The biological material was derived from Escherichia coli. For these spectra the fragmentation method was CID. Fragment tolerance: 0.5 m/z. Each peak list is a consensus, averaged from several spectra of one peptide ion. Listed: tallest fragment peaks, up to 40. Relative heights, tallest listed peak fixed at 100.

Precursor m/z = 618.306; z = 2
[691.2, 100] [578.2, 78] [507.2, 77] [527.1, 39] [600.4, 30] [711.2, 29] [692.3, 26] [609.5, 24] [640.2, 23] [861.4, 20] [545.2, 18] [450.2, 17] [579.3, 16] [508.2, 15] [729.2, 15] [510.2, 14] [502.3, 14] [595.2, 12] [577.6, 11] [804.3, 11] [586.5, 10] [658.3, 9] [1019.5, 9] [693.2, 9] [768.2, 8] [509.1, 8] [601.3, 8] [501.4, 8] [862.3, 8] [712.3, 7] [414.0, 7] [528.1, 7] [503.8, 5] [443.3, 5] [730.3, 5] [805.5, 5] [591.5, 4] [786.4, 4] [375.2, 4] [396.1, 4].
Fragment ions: 450.2 y4+ | 507.2 y5+ +G | 578.2 y6+ +A | 691.2 y7+ +I | 804.3 y8+ +I | 861.4 y9+ +G | 1019.5 y11+ +GT | 510.2 y11++ | 545.2 b6+ | 658.3 b7+ +I | 729.2 b8+ +A | 501.4 y11-H2O++ | 414.0 b5-H2O+ | 527.1 b6-H2O+ | 640.2 b7-H2O+ | 609.5 p-H2O++ | 508.2 y5+ isotope | 528.1 b6-H2O+ isotope | 579.3 y6+ isotope | 692.3 y7+ isotope | 730.3 b8+ isotope | 862.3 y9+ isotope
Assignment: SEGTGIIAGGAM[+15.9949]R, probability 99%
Monoisotopic mass: 1234.5976 Da | Bonds covered: 7 of 12 | Protein's organism: Escherichia coli | Order not fixed by the main ion series: S1-E2, G3-T4, G10-R13